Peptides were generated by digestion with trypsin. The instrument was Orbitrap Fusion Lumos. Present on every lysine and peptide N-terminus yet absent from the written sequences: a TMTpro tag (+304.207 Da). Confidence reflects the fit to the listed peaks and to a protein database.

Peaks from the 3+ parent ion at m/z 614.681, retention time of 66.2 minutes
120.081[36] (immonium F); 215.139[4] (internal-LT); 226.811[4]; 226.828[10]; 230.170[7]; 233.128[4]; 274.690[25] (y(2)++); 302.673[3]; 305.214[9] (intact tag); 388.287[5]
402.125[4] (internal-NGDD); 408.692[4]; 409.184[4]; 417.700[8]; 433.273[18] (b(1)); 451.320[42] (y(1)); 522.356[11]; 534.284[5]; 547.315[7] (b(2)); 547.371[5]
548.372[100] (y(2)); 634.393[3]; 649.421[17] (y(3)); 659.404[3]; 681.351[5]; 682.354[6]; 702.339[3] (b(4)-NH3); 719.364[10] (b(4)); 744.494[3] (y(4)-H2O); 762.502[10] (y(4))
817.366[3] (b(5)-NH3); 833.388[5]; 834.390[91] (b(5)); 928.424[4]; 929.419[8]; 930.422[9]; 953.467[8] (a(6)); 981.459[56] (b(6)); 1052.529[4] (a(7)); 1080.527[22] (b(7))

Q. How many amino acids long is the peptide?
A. Its length is 11 residues.

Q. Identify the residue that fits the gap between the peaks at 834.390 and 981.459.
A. The gap amounts to 147.069; the matching residue is phenylalanine (F) at residue mass 147.068.

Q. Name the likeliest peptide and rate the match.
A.
1. QNGDDFVLTPK	0.99

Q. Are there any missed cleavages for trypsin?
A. No site was missed.

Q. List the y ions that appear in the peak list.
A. y1, y2, y3 and y4.

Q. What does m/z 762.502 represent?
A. The ion y(4) gives the peak at m/z 762.502; it corresponds to the last 4 residues (LTPK), charge 1+.